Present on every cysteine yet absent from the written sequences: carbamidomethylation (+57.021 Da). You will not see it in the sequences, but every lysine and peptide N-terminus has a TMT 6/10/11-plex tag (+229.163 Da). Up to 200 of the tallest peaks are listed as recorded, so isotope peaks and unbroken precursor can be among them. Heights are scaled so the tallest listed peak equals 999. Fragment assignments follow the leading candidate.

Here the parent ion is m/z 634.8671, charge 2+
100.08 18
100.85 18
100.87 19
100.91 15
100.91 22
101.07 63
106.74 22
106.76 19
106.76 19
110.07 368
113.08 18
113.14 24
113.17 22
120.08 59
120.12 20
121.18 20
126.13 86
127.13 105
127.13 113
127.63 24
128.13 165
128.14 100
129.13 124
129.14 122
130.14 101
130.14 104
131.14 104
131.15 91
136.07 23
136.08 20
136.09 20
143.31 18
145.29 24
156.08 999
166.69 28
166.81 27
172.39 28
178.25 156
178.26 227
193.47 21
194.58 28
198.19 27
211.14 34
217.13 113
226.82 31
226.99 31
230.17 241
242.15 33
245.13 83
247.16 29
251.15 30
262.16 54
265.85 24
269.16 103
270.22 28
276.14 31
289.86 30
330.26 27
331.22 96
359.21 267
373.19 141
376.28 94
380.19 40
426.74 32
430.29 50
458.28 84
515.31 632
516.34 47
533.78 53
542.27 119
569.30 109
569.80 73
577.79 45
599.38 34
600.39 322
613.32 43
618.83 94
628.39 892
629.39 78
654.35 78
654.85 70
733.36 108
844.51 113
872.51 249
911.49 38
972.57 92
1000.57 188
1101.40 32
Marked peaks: imm(Q) = 101.07; imm(H) = 110.07; imm(F) = 120.08; reporter ion = 126.13; reporter ion = 127.13; reporter ion = 127.13; reporter ion = 128.13; reporter ion = 128.14; reporter ion = 129.13; reporter ion = 129.14; reporter ion = 130.14; reporter ion = 130.14; reporter ion = 131.14; reporter ion = 131.15; y1 = 156.08; int(LP) = 211.14; int(PF-CO) = 217.13; whole tag = 230.17; int(QI) = 242.15; int(PF) = 245.13; y2-H2O = 251.15; y2 = 269.16; int(FQ) = 276.14; a1 = 331.22; b1 = 359.21; int(PFQ) = 373.19; y3-NH3 = 380.19; a2 = 430.29; b2 = 458.28; b3 = 515.31; a4 = 600.39; b4 = 628.39; b4 M+1 = 629.39; a6 = 844.51; b6 = 872.51; a7 = 972.57; b7 = 1000.57
Hits: {"EVGLPFQIH": "very high"}
PTMs: only the fixed ones; Calculated mass: 1267.7128 Da; Error: +5.4 ppm; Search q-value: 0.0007; Precursor neutral mass: 1267.720 Da; Order taken from the database: P5-F6

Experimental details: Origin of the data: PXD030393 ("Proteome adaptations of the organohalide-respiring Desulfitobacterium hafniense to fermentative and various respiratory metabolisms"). Biological source: Desulfitobacterium hafniense DCB-2. Recorded for this sample: strain: DCB-2; material: cells; extract: OFF-Gel peptide fraction; fraction: 04. Digestion: trypsin. Recorded with HCD fragmentation (instrument: Orbitrap Fusion Lumos).